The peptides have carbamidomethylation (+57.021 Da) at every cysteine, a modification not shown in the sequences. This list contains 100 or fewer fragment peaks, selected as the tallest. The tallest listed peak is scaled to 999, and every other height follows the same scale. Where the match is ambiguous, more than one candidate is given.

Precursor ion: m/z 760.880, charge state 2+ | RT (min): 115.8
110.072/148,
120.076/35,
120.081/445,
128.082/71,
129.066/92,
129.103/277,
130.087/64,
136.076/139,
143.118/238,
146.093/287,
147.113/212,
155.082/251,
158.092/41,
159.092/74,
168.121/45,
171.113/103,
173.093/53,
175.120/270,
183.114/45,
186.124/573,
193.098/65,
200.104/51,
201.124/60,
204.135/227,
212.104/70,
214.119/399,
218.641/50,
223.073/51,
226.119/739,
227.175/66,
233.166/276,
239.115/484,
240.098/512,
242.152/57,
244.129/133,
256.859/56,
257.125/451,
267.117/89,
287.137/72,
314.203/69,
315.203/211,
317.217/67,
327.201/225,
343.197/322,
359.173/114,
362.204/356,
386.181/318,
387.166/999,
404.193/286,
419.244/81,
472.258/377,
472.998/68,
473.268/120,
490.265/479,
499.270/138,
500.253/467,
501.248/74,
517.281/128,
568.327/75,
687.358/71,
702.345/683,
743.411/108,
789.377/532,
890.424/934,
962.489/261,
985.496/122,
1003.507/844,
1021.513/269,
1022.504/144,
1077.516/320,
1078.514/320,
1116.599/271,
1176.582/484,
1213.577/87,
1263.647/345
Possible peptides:
- QQFILTSPDGAGTGK as its M+1 isotope (good)
Intensity explained: 60%
Source protein: Nuclear receptor subfamily 2 group C member 2 (NR2C2, P49116)
Residues: 49-63
Taxon: Homo sapiens
Neutral mass: 1519.745 Da (M+1 peak)
Annotation: F immonium (120.081); int GA (129.066); y1-18 (129.103); y1-17 (130.087); y1 (147.113); y2-18 (186.124); y2 (204.135); int IL (227.175); b2-18 (239.115); b2-17 (240.098); b2 (257.125); int GAGT (287.137); y4 (362.204); b3-18 (386.181); b3-17 (387.166); b3 (404.193); y6-18 (472.258); y6 (490.265); b4-18 (499.270); b4-17 (500.253); b4 (517.281); y14-18(2+) (687.358); y8 (702.345); y9 (789.377); y10 (890.424); y11-18 (985.496); y11 (1003.507); y12 (1116.599); y13 (1263.647)

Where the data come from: The sample was obtained from Homo sapiens. The sample: strain: HEK293T; material: cells; method: Q Exactive, data-dependent MS/MS. The proteins were cleaved with trypsin. Ions fragmented via HCD.